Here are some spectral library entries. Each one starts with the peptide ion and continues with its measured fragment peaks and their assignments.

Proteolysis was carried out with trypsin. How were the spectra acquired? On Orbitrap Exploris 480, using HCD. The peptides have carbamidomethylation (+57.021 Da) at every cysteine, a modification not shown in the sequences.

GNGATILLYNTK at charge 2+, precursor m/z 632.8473
101.071   12.5%, 110.071   27.4%, 120.081   100.0%, 127.050   15.9%, 127.087   24.0%,
129.102   46.1% = y1-H2O, 130.086   12.9% = y1-NH3, 136.076   32.7% = imm(Y), 143.118   18.5%, 147.113   33.5% = y1,
155.045   11.4% = b2-NH3, 155.081   42.0%, 157.133   19.5%, 159.077   9.7%, 169.085   16.0%,
171.113   23.6%, 172.072   29.9% = b2, 175.119   38.3%, 180.102   17.5%, 183.149   30.9%,
185.128   10.0%, 187.071   10.2%, 187.144   38.8%, 191.118   78.0%, 197.128   13.5%,
201.123   15.2%, 211.083   13.3% = b3-H2O, 211.144   24.6%, 215.139   21.4%, 219.113   36.4%,
223.155   10.0%, 227.175   9.3%, 228.134   19.0%, 229.093   35.1% = b3, 230.113   14.5% = internal GAT,
242.113   13.1%, 248.161   13.5% = y2, 251.150   13.3%, 255.109   33.3%, 261.126   10.9%,
263.103   10.9%, 268.165   18.5%, 283.103   11.4% = b4-NH3, 290.145   15.2%, 300.129   9.6% = b4,
325.187   16.1%, 329.181   8.9%, 334.139   41.4%, 345.176   11.1% = y3-NH3, 355.684   12.9%,
362.203   41.6% = y3, 366.140   24.1%, 384.151   13.3% = b5-NH3, 410.276   16.5%, 438.269   11.0%,
450.726   10.9%, 451.230   15.2%, 470.272   30.8%, 479.225   17.3%, 501.781   9.6%,
502.282   26.5%, 502.784   48.8%, 525.267   51.2% = y4, 543.805   9.0%, 544.304   34.6%,
553.305   10.8%, 562.321   18.1%, 598.332   10.3%, 614.236   9.7%, 635.326   17.4%,
636.329   39.6%, 638.348   64.0% = y5, 640.347   14.1%, 675.403   18.4%, 697.369   11.4%,
727.374   30.8%, 735.396   10.3%, 736.402   14.1%, 751.436   99.1% = y6, 765.416   18.8%,
791.421   12.3%, 792.419   37.0%, 793.422   56.9%, 804.450   8.8%, 823.431   10.9%,
826.442   42.8%, 861.468   48.6%, 864.519   40.0% = y7, 906.506   15.9%, 907.508   17.5%,
932.502   36.1%, 939.526   15.8%, 965.567   60.1% = y8, 996.550   42.2%, 1003.559   23.7%,
1004.550   36.1%, 1015.557   23.2%, 1047.531   58.6%, 1093.627   13.7% = y10, 1109.631   13.6%
How sure: confident